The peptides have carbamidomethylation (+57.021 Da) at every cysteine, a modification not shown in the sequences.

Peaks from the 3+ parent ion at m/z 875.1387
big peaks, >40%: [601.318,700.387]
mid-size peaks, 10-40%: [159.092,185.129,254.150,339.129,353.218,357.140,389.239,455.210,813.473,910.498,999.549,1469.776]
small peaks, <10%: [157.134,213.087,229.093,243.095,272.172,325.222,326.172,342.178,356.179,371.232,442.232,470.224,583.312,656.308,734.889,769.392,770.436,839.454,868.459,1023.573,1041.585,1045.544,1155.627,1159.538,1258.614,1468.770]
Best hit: ALSVLSQASALNPGSDLWIVPDLEK (0.90)
Molecular formula: C118H191N29O38 | Calculated monoisotopic mass: 2622.3905 Da | Bond coverage: 10 of 24 | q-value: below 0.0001 | Observed mass: 2622.394 Da | Order not fixed by the main ion series: A1-L2, S3-V4, L5-A8, S9-L11, P13-L17, P21-D22, L23-K25
Fragment matches: [(389.239, "y3"), (601.318, "y5"), (700.387, "y6"), (813.473, "y7"), (999.549, "y8"), (1468.770, "y13"), (734.889, "y13^2"), (185.129, "b2"), (371.232, "b4"), (770.436, "b8"), (1041.585, "b11"), (1155.627, "b12"), (583.312, "y5-H2O"), (342.178, "y6-NH3^2"), (254.150, "b3-H2O"), (353.218, "b4-H2O"), (839.454, "b9-H2O"), (910.498, "b10-H2O"), (1023.573, "b11-H2O"), (157.134, "a2"), (213.087, "internal PD"), (326.172, "internal PDL"), (357.140, "internal PGSD"), (455.210, "internal PDLE"), (470.224, "internal PGSDL"), (656.308, "internal PGSDLW"), (159.092, "imm W"), (1469.776, "y13 isotope")]

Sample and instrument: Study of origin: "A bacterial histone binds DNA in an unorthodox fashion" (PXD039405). Conditions of this sample: organism: Bdellovibrio bacteriovorus; material: cells; extract: whole cell extract; method: Q Exactive, HCD, 120 min gradient. The proteins had been digested by trypsin. The spectra were recorded with HCD fragmentation.